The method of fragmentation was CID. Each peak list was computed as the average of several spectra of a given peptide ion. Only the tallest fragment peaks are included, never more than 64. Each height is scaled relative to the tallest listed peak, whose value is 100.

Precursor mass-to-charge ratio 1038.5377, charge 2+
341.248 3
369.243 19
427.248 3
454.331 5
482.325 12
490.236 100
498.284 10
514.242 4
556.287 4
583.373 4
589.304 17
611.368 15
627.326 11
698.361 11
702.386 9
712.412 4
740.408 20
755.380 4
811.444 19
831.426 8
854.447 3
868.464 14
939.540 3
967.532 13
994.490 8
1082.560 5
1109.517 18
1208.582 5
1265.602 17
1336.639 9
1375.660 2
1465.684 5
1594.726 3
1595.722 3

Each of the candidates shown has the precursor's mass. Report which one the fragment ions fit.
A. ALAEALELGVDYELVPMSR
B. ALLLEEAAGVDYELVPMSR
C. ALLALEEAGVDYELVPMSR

Candidate C: ALLALEEAGVDYELVPMSR. Compare the matched b and y ions: 13 for A, 14 for B and 19 for C.

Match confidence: very high, 99%
Peaks accounted for: 490.236 (y4) | 740.408 (b7) | 369.243 (b4) | 811.444 (b8) | 1109.517 (y9) | 1265.602 (y11) | 589.304 (y5) | 611.368 (b6) | 868.464 (b9) | 967.532 (b10) | 482.325 (b5) | 702.386 (y6) | 1336.639 (y12) | 994.490 (y8) | 831.426 (y7) | 1208.582 (y10) | 1082.560 (b11) | 1465.684 (y13) | 454.331 (a5) | 712.412 (a7) | 583.373 (a6) | 1595.722 (y14+i) | 427.248 (internal-LALE) | 1594.726 (y14) | 341.248 (a4) | 939.540 (a10)